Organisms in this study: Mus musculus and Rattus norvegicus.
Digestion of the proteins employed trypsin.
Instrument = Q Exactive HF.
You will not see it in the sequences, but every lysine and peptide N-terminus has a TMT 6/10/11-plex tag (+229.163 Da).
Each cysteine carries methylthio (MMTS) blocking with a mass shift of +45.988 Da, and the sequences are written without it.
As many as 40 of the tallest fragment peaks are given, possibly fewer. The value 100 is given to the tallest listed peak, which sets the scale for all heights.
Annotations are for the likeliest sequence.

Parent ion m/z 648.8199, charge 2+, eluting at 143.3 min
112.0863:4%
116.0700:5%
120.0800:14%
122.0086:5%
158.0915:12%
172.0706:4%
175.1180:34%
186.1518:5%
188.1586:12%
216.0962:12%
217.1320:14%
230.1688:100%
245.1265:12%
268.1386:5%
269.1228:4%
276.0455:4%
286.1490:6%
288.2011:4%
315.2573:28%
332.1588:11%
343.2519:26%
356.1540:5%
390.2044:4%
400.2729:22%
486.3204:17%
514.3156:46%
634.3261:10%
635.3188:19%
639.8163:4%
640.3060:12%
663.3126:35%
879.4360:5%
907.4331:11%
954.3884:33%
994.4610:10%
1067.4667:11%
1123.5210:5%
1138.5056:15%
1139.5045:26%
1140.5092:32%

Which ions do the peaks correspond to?
y1 at 175.1180 | y3 at 390.2044 | y5 at 634.3261 | y8 at 954.3884 | b1 at 343.2519 | b2 at 400.2729 | b3 at 514.3156 | b4 at 663.3126 | b6 at 907.4331 | b7 at 994.4610 | y1-17 at 158.0915 | y2-17 at 286.1490 | a1 at 315.2573 | a3 at 486.3204 | a4 at 635.3188 | a6 at 879.4360 | parent-18(2+) at 639.8163 | parent-17(2+) at 640.3060 | GN internal at 172.0706 | SQ internal at 216.0962 | PF-28 internal at 217.1320 | PF internal at 245.1265 | PFS internal at 332.1588 | imm R-17 at 112.0863 | imm F at 120.0800 | whole tag at 230.1688

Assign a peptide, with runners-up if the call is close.
IGNCPFSQR
Probability: 0.99
Also possible: n/a